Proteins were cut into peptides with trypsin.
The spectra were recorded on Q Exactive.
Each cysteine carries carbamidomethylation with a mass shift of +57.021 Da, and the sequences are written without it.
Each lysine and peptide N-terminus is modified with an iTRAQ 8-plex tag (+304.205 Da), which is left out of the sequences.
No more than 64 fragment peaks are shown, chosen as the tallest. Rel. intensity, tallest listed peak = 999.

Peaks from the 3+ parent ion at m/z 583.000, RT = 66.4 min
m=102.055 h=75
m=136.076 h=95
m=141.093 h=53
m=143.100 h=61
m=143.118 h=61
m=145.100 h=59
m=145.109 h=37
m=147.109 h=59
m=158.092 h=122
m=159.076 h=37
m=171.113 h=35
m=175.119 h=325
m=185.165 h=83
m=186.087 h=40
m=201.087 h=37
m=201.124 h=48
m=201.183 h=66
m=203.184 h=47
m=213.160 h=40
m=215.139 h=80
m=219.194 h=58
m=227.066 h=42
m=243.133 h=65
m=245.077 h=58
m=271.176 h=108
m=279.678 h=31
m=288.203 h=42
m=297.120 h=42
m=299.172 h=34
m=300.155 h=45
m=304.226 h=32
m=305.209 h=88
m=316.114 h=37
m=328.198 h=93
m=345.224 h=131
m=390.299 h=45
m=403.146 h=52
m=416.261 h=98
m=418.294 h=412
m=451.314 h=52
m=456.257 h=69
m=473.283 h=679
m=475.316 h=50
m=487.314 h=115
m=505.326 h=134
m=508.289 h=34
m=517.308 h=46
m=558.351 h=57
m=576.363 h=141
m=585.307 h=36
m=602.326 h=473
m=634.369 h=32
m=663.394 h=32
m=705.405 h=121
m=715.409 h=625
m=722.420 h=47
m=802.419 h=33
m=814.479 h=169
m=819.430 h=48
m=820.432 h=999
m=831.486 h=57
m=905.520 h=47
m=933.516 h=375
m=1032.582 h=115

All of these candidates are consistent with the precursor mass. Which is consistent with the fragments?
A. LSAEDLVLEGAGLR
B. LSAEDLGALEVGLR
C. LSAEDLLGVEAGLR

It is A, LSAEDLVLEGAGLR. Match counts for b and y ions: 15 for A, 10 for B and 11 for C.

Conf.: very high
Explained peaks: 102.06 = imm. E | 143.12 = internal-GL-CO | 158.09 = y1-NH3 | 159.08 = internal-SA | 171.11 = internal-GL | 175.12 = y1 | 185.17 = internal-LV-CO | 186.09 = internal-GAG | 201.09 = internal-AE | 213.16 = internal-LV | 215.14 = internal-LE-CO | 227.07 = internal-ED-H2O | 243.13 = internal-LE | 245.08 = internal-ED | 271.18 = y2-NH3 | 288.20 = y2 | 299.17 = internal-GAGL | 300.16 = internal-LEG | 316.11 = internal-AED | 328.20 = y3-NH3 | 345.22 = y3 | 390.30 = a1 | 403.15 = internal-SAED | 416.26 = y4 | 418.29 = b1 | 456.26 = y5-NH3 | 473.28 = y5 | 487.31 = b2-H2O | 505.33 = b2 | 558.35 = b3-H2O | 576.36 = b3 | 585.31 = y6-NH3 | 602.33 = y6 | 705.41 = b4 | 715.41 = y7 | 802.42 = b5-H2O | 814.48 = y8 | 820.43 = b5 | 905.52 = a6 | 933.52 = b6 | 1032.58 = b7